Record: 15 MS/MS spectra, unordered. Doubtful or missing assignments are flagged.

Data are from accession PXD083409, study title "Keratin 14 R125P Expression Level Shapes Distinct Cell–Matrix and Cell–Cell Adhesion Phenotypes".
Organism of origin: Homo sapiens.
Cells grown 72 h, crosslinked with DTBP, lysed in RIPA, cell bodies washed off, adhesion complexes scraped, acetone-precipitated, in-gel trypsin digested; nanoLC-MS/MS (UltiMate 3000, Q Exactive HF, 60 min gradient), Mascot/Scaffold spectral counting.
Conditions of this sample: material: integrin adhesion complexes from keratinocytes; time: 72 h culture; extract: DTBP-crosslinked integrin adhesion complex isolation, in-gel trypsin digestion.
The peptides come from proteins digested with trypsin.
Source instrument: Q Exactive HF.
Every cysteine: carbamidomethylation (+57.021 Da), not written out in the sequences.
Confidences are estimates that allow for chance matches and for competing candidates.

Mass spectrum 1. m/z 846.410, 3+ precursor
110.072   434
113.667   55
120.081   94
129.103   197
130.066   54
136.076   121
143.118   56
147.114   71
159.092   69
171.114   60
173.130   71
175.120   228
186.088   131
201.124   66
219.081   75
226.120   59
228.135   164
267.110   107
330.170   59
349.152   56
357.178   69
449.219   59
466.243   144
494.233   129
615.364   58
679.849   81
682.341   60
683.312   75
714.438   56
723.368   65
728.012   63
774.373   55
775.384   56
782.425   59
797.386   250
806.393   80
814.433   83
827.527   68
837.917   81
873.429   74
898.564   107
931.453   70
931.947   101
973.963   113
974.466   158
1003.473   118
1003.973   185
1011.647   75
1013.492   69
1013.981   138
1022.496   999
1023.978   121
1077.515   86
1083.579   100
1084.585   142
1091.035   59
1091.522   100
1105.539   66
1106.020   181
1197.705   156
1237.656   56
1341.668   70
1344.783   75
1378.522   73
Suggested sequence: LNEHPSNNWSPQLSYFEYRR - 0.90
Calculated mass: 2536.1884 Da | Intensity explained: 51% | Bonds covered: 8 of 19
Fragment matches: Imm-H (110.072); Imm-F (120.081); Imm-Y (136.076); Imm-W (159.092); int. LS-CO (173.130); y1 (175.120); int. LS (201.124); int. PQ (226.120); b2 (228.135); int. EH (267.110); b3 (357.178); int. EYR (449.219); a4 (466.243); b4 (494.233); y10++ (679.849); y11++ (723.368); y13++ (873.429); y15++ (973.963); y15++ isotope (974.466); y7-NH3 (1003.473); y16-H2O++ (1013.492); y16-NH3++ (1013.981); y16++ (1022.496); y17++ (1091.035); y10-NH3 (1341.668)

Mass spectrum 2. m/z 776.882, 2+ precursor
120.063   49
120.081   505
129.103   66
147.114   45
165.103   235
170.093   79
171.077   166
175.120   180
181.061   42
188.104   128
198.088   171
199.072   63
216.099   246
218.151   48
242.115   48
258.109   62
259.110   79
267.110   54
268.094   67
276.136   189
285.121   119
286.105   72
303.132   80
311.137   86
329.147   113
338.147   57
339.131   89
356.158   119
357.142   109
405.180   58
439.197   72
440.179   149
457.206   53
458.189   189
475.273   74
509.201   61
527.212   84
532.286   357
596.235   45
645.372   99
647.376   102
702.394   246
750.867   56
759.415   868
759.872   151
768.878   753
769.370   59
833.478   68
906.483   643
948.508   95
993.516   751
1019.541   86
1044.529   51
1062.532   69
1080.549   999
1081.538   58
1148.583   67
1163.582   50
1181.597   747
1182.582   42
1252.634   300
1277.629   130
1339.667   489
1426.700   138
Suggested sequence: FQEEADSVSQTLAK - 0.90
Calculated mass: 1551.7417 Da | Intensity explained: 13% | Bonds covered: 8 of 13
Fragment matches: Imm-F (120.081); y1-H2O (129.103); y1 (147.114); y2 (218.151); b2-NH3 (259.110); b2 (276.136); b3 (405.180); y6 (647.376); y8 (833.478); y9 (948.508); y10 (1019.541); y11 (1148.583); y12 (1277.629)

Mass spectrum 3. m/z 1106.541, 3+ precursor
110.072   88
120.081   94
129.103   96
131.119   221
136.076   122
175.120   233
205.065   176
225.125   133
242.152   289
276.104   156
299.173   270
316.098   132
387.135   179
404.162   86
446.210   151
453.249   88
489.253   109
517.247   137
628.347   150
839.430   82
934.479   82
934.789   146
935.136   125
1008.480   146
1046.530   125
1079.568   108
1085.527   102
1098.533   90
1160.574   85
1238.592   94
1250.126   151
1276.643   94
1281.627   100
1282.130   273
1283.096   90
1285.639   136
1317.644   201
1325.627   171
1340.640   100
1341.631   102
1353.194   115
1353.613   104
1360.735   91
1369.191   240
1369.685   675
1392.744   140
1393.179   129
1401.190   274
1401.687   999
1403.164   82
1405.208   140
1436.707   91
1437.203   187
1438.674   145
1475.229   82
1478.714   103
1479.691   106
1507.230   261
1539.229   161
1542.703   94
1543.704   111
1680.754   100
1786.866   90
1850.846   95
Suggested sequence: LQGM(+15.99)APAAGADLDKIGLHSDSQEELWM(+15.99)FVR - 0.90
Calculated mass: 3316.5856 Da | Intensity explained: 40% | Bonds covered: 8 of 29
Fragment matches: Imm-H (110.072); Imm-F (120.081); y1 (175.120); b2-NH3 (225.125); b2 (242.152); int. GM(+15.99)A (276.104); b3 (299.173); int. QGM(+15.99)A (404.162); b4 (446.210); b5-CH4SO (453.249); a5 (489.253); b5 (517.247); y10-CH4SO (1276.643); y22++ (1281.627); y22++ isotope (1282.130); y10 (1340.640); y25-CH4SO++ (1369.191); y25-CH4SO++ isotope (1369.685); y25++ (1401.190); y26++ (1436.707); y26++ isotope (1437.203); y12 (1542.703); y12 isotope (1543.704)

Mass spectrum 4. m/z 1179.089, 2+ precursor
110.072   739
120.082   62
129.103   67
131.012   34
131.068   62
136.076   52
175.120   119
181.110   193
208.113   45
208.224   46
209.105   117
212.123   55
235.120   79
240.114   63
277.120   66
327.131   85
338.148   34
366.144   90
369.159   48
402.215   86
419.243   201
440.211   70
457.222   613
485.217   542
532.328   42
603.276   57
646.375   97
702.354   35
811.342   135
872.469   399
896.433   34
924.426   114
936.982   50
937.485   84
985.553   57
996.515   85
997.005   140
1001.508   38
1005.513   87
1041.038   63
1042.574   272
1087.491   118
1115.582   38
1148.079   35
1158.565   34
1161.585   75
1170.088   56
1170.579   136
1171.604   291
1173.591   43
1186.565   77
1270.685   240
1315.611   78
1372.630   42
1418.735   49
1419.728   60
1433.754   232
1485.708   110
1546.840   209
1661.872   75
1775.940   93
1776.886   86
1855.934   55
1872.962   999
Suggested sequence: FEAHPNDLYVEGLPENIPFR - 0.99
Calculated mass: 2356.1488 Da | Intensity explained: 83% | Bonds covered: 15 of 19
Fragment matches: Imm-H (110.072); Imm-F (120.082); Imm-Y (136.076); y1 (175.120); int. AH-CO (181.110); int. AH (209.105); int. HP (235.120); b2 (277.120); int. PND (327.131); int. EAH (338.148); y3-NH3 (402.215); y3 (419.243); a4 (457.222); b4 (485.217); y4 (532.328); y5 (646.375); int. PNDLYV (702.354); b7 (811.342); y7 (872.469); a8 (896.433); b8 (924.426); y16++ (936.982); y16++ isotope (937.485); y8 (985.553); y17-H2O++ (996.515); y17-NH3++ (997.005); y17++ (1005.513); y18++ (1041.038); y9 (1042.574); b9 (1087.491); a10 (1158.565); parent-H2O++ (1170.088); parent-NH3++ (1170.579); b10 (1186.565); y11 (1270.685); b11 (1315.611); b12 (1372.630); y12 (1433.754); b13 (1485.708); y13 (1546.840); y14 (1661.872); y16-NH3 (1855.934); y16 (1872.962)

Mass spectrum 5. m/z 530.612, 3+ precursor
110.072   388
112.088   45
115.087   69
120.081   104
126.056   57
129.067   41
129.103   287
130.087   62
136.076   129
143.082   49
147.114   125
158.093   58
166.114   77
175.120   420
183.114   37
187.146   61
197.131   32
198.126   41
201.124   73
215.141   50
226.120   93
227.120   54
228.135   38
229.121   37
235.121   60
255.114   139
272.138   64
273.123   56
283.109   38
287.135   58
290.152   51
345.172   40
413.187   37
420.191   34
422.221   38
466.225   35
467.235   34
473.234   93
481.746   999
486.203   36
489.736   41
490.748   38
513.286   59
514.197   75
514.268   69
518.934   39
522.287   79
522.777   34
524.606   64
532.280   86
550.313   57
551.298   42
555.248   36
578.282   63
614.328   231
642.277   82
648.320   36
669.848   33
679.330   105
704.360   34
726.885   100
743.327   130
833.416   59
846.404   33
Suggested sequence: HPQPQGLEVTGDRR - 0.90
Calculated mass: 1588.8070 Da | Intensity explained: 26% | Bonds covered: 5 of 13
Fragment matches: Imm-H (110.072); Imm-R-NH3 (112.088); y1-NH3 (158.093); y2++ (166.114); y1 (175.120); b2 (235.121); b3-H2O (345.172); parent-H2O+++ (524.606); y11++ (614.328); y12-NH3++ (669.848); y13++ (726.885)

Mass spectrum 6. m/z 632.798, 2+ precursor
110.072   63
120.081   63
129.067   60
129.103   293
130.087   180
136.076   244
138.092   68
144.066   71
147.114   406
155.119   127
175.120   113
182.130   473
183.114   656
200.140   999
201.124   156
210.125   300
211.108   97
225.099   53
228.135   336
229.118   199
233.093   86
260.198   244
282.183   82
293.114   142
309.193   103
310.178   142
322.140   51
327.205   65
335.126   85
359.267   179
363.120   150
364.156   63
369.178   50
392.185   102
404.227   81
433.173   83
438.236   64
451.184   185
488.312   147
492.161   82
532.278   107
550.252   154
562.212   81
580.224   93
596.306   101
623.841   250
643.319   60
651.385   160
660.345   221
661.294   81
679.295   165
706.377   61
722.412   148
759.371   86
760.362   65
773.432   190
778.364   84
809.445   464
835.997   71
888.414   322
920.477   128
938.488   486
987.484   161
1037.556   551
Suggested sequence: MACEIM(+15.99)PLQR - 0.90
Calculated mass: 1263.5774 Da | Intensity explained: 8% | Bonds covered: 4 of 9
Fragment matches: y1 (175.120); a3 (335.126); b3 (363.120); b4 (492.161); y5-NH3 (643.319); y5 (660.345); y6 (773.432)

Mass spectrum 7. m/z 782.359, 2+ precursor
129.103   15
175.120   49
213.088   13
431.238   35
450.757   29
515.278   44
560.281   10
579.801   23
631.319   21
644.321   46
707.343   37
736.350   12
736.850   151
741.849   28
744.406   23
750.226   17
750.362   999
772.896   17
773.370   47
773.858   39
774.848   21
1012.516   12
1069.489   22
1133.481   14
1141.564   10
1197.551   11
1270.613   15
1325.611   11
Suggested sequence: M(+15.99)EEEERLAEQQR - 0.99
Calculated mass: 1562.6995 Da | Intensity explained: 78% | Bonds covered: 9 of 11
Fragment matches: y1 (175.120); b2-CH4SO (213.088); y3 (431.238); y7++ (450.757); y8++ (515.278); y4 (560.281); y9++ (579.801); y5 (631.319); y10++ (644.321); y6 (744.406); parent-CH4SO++ (750.362); y8-NH3 (1012.516); b9-CH4SO (1069.489); b9 (1133.481); y9-NH3 (1141.564); b10-CH4SO (1197.551); y10-NH3 (1270.613); b11-CH4SO (1325.611)

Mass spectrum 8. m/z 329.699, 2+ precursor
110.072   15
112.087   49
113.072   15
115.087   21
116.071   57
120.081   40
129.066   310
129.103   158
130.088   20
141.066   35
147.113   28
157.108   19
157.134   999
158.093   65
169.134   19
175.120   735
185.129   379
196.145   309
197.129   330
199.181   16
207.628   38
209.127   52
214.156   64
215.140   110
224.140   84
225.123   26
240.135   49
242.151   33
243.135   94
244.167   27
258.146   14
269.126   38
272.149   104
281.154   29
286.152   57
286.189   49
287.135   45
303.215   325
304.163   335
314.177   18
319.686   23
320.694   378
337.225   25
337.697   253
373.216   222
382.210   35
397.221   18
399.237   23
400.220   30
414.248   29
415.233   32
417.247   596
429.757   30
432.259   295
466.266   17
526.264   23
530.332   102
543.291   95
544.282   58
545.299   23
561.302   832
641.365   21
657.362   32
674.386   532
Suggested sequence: AGGTKPK - 0.80
Fragment matches: b2 (129.066); y1-H2O (129.103); y1-NH3 (130.088); y1 (147.113); a3 (158.093); y2 (244.167); b4-H2O (269.126); b4 (287.135); parent-H2O++ (320.694); b5-H2O (397.221); b5 (415.233); y5 (530.332)

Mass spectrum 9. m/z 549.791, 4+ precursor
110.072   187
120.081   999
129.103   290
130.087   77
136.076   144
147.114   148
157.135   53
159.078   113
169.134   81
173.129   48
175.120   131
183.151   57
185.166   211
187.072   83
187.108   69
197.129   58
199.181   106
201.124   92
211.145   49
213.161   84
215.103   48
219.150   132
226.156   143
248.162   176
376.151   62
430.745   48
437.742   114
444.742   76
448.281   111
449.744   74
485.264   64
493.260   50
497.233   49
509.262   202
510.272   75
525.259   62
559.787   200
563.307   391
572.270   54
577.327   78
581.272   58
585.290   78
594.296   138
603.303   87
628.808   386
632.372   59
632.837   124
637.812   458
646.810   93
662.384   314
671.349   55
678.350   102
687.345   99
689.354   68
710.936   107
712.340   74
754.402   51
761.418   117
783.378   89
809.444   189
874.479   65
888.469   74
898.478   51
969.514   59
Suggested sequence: LPYDVTPEQALAHEEVKTR - 0.90
Calculated mass: 2195.1222 Da | Intensity explained: 17% | Bonds covered: 8 of 18
Fragment matches: Imm-H (110.072); Imm-Y (136.076); y1 (175.120); a2 (183.151); b2 (211.145); y7++ (449.744); y8++ (485.264); y10++ (577.327); y5 (632.372); y11-NH3++ (632.837); b6-H2O (671.349); b6 (689.354); y13++ (754.402); y6 (761.418); y7 (898.478); y8 (969.514)

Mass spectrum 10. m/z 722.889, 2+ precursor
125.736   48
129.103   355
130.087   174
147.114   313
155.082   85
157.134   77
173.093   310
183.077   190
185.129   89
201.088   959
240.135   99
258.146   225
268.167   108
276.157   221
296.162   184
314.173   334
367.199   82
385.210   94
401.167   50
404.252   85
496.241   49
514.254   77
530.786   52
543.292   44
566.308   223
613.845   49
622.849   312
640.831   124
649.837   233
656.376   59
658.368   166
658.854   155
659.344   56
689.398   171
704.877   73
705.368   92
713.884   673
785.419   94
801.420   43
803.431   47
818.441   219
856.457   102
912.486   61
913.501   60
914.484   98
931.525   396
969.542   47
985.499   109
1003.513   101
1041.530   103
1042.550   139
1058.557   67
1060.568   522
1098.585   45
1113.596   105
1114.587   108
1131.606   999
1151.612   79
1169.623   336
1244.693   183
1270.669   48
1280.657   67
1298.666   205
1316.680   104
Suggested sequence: EAIAELEREKEK - 0.99
Calculated mass: 1443.7569 Da | Intensity explained: 85% | Bonds covered: 11 of 11
Fragment matches: y1-H2O (129.103); y1-NH3 (130.087); y1 (147.114); int. AI-CO (157.134); a2 (173.093); b2-H2O (183.077); int. AI (185.129); b2 (201.088); y2-H2O (258.146); y2 (276.157); b3-H2O (296.162); b3 (314.173); b4-H2O (367.199); b4 (385.210); y3 (404.252); b5-H2O (496.241); b5 (514.254); y8++ (530.786); int. EREK (543.292); y9++ (566.308); y10-H2O++ (613.845); y10++ (622.849); b11-H2O++ (640.831); b11++ (649.837); y11++ (658.368); y5 (689.398); parent-H2O++ (713.884); y6-NH3 (801.420); y6 (818.441); b8 (912.486); y7 (931.525); b9 (1041.530); y8-H2O (1042.550); y8 (1060.568); y9-H2O (1113.596); y9-NH3 (1114.587); y9 (1131.606); b10-H2O (1151.612); b10 (1169.623); y10 (1244.693); a11 (1270.669); b11-H2O (1280.657); b11 (1298.666)

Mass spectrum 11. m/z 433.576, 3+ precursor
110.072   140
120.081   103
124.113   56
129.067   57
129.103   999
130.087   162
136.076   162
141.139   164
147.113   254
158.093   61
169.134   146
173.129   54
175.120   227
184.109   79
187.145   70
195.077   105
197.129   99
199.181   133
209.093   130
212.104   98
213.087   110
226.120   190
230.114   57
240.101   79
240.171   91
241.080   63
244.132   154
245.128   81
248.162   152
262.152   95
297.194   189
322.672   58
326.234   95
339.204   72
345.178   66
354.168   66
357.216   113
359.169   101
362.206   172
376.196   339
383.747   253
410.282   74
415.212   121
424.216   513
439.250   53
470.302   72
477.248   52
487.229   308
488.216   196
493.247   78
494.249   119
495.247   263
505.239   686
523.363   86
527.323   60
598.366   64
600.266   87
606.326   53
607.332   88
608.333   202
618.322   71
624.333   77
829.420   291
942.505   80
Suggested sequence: SVQVLAYYTVR - 0.60
Fragment matches: Imm-Y (136.076); y1-NH3 (158.093); y1 (175.120); b5 (527.323); b6 (598.366)

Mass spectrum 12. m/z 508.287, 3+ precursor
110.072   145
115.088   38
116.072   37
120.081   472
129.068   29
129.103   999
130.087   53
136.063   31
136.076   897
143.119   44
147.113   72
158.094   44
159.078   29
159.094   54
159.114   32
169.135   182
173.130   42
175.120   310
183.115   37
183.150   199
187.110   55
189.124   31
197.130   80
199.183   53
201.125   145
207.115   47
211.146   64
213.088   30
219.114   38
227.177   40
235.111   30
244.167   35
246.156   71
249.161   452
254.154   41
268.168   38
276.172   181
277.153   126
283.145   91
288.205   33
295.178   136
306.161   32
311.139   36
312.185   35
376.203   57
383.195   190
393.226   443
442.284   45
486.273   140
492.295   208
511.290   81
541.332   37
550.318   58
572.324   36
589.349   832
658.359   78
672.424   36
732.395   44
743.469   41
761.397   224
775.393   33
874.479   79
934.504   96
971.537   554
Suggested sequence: LYFKPIGDPVFAR - 0.99
Calculated mass: 1521.8344 Da | Intensity explained: 71% | Bonds covered: 10 of 12
Fragment matches: Imm-F (120.081); Imm-Y (136.076); y1-NH3 (158.094); int. PV-CO (169.135); y1 (175.120); int. PI-CO (183.150); int. PV (197.130); int. PI (211.146); int. DP (213.088); int. FA (219.114); y2 (246.156); a2 (249.161); int. PIG (268.168); int. FK (276.172); b2 (277.153); int. YF-CO (283.145); y5++ (295.178); int. YF (311.139); y3-NH3 (376.203); int. PIGD (383.195); y3 (393.226); y9++ (486.273); y4 (492.295); y10++ (550.318); y5-NH3 (572.324); y5 (589.349); y7 (761.397); y8 (874.479); b8 (934.504); y9 (971.537)

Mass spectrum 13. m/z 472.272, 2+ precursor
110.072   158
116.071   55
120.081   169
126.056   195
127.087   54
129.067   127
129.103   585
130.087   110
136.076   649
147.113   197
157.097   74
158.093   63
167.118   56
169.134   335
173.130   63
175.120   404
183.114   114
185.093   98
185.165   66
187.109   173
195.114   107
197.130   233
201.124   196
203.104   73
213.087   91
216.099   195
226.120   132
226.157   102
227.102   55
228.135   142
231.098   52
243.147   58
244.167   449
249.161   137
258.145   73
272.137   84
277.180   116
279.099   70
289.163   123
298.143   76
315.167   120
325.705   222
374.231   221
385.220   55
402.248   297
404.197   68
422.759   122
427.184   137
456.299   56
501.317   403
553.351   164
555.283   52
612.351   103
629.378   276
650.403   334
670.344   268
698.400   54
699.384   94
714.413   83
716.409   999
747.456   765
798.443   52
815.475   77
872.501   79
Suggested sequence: AGVSQVLNR - 0.99
Calculated mass: 942.5247 Da | Intensity explained: 31% | Bonds covered: 8 of 8
Fragment matches: b2 (129.067); y1-NH3 (158.093); y1 (175.120); b3 (228.135); y2-NH3 (272.137); y2 (289.163); b4 (315.167); y3-NH3 (385.220); y3 (402.248); y4 (501.317); y5-NH3 (612.351); y5 (629.378); y6-H2O (698.400); y6-NH3 (699.384); y6 (716.409); y7-NH3 (798.443); y7 (815.475); y8 (872.501)

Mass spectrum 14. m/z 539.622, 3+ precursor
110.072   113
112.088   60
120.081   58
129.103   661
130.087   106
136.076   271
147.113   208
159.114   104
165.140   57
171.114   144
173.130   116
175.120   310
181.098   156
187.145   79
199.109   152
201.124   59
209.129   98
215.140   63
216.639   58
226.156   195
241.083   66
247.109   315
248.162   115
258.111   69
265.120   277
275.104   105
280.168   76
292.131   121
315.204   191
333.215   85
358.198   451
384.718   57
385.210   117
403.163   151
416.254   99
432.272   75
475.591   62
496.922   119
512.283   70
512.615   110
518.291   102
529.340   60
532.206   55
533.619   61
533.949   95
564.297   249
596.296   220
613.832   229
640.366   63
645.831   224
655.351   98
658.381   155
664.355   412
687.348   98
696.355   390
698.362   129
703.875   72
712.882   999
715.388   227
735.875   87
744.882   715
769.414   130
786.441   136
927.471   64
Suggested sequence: KPTVSIM(+15.99)EPGETRR - 0.99
Calculated mass: 1615.8352 Da | Intensity explained: 53% | Bonds covered: 7 of 13
Fragment matches: Imm-R-NH3 (112.088); y1 (175.120); b2-NH3 (209.129); y3++ (216.639); b2 (226.156); y6++ (358.198); int. PTVS (385.210); y3 (432.272); y13+++ (496.922); parent-CH4SO+++ (518.291); parent-H2O+++ (533.619); parent-NH3+++ (533.949); y10-CH4SO++ (564.297); y10++ (596.296); y11-CH4SO++ (613.832); y11++ (645.831); y12-CH4SO++ (664.355); y12-H2O++ (687.348); y12++ (696.355); y6-NH3 (698.362); y13-CH4SO++ (712.882); y6 (715.388); y13-H2O++ (735.875); y13++ (744.882); y8-CH4SO (927.471)

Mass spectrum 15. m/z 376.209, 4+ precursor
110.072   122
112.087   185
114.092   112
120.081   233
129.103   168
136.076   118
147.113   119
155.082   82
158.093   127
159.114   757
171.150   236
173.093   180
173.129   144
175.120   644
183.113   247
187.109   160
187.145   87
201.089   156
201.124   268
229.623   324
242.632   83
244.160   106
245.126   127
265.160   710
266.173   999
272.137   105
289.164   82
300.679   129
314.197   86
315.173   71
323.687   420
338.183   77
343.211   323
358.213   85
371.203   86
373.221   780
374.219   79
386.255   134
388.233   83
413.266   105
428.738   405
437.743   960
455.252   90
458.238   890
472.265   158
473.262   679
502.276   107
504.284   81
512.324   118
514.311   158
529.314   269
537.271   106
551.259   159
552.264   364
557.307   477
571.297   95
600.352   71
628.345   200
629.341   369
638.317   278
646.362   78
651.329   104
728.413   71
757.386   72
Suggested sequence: SVRDVAEVDTVRR - 0.99
Calculated mass: 1500.8009 Da | Intensity explained: 69% | Bonds covered: 10 of 12
Fragment matches: Imm-R-NH3 (112.087); y1-NH3 (158.093); a2 (159.114); int. AE-CO (173.093); int. TV-CO (173.129); y1 (175.120); int. TV-H2O (183.113); b2 (187.109); int. AE (201.089); int. TV (201.124); b4++ (229.623); y4++ (266.173); int. RD (272.137); y2-NH3 (314.197); y5-NH3++ (315.173); y5++ (323.687); b3 (343.211); int. VRD (371.203); y6++ (373.221); y3-NH3 (413.266); y7++ (437.743); b4 (458.238); y12+++ (472.265); y8++ (473.262); y4-NH3 (514.311); a5 (529.314); b5 (557.307); a6 (600.352); b6 (628.345); y5-NH3 (629.341); y5 (646.362); y6-NH3 (728.413); b7 (757.386)